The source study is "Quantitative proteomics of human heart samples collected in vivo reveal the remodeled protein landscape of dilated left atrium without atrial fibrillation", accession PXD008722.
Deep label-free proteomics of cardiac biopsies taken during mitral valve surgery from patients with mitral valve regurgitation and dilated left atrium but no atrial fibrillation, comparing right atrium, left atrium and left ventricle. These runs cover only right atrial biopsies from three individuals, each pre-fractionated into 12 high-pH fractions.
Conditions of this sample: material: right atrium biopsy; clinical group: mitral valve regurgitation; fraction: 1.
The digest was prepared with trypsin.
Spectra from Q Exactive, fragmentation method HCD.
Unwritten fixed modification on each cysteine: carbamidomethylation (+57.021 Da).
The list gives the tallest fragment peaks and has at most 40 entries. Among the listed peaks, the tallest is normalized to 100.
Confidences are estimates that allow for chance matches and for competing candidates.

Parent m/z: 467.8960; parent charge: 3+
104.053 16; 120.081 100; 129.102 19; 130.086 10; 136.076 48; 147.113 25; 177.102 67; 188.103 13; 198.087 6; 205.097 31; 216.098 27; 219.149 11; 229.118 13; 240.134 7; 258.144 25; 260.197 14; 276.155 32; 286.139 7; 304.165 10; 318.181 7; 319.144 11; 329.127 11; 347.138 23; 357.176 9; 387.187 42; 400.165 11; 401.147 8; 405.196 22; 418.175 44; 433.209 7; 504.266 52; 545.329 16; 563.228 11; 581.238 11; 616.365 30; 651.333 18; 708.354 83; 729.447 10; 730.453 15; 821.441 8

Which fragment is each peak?
ion	m/z
y1 +K	147.113
y2 +E	276.155
y3 +E	405.196
y4 +V	504.266
y5 +F	651.333
y6 +G	708.354
y7 +I	821.441
b2 +NT	216.098
b3 +M	347.138
b4 +A	418.175
b5 +Y	581.238
y1-H2O	129.102
y1-NH3	130.086
y2-H2O	258.144
y3-H2O	387.187
b2-H2O	198.087
b3-H2O	329.127
b4-H2O	400.165
b4-NH3	401.147
b5-H2O	563.228
a2	188.103
a3	319.144
GF-CO internal	177.102
GF internal	205.097
VE internal	229.118
GFV internal	304.165
IGF internal	318.181
GFVE internal	433.209
imm(M)	104.053
imm(F)	120.081
imm(Y)	136.076

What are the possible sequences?
NTMAYIGFVEEK, firm

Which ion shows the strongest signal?
Ion imm(F) is the peak at m/z 120.081: the immonium ion of phenylalanine.

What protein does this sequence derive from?
PDZ and LIM domain protein 5 (PDLIM5, Q96HC4), residues 451 to 462.

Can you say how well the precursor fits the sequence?
Theoretical m/z 467.8955; mass error +1.1 ppm.

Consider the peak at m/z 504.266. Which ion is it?
The ion y4 accounts for m/z 504.266: the last 4 residues (VEEK), charge 1+.